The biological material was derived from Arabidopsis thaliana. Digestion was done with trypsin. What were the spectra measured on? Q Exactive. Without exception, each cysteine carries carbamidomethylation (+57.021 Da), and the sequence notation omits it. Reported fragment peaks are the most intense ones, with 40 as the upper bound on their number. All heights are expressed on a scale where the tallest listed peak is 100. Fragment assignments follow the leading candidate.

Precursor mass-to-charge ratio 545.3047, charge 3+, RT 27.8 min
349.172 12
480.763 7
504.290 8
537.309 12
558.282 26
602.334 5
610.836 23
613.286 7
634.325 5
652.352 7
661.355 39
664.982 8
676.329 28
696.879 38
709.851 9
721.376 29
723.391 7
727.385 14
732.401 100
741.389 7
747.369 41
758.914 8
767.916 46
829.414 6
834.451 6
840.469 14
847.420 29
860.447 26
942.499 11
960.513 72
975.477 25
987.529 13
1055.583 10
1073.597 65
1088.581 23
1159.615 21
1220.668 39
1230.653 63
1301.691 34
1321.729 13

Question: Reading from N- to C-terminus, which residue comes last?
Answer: K, lysine.

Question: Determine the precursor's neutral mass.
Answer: Neutral mass: 1632.892 Da; formula: (m/z − 1.00728) × 3.

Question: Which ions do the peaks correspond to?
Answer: 732.40 [y6]; 960.51 [y8]; 1073.60 [y9]; 767.92 [y14++]; 1220.67 [y10]; 661.36 [y11++]; 696.88 [y12++]; 847.42 [y7]; 558.28 [y5-H2O]; 610.84 [y10++]; 1321.73 [y11]; 537.31 [y9++]; 349.17 [y3]; 942.50 [y8-H2O]; 1055.58 [y9-H2O]; 758.91 [y14-H2O++]; 652.35 [y11-H2O++]; 480.76 [y8++]; 723.39 [y13-H2O++]; 829.41 [y7-H2O]

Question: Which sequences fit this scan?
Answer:
  VAAATFIIDRNIDSK (firm, 99%)

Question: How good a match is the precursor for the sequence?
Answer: The deviation from the calculated m/z of 545.3018 is +5.3 ppm.

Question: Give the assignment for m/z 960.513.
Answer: At m/z 960.513: y8, corresponding to the last 8 residues (IDRNIDSK), charge 1+.

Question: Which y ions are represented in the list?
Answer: y3, y6, y7, y8, y9, y10, y11, y12 and y14.

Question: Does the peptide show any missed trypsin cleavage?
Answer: 1 in total, after R10.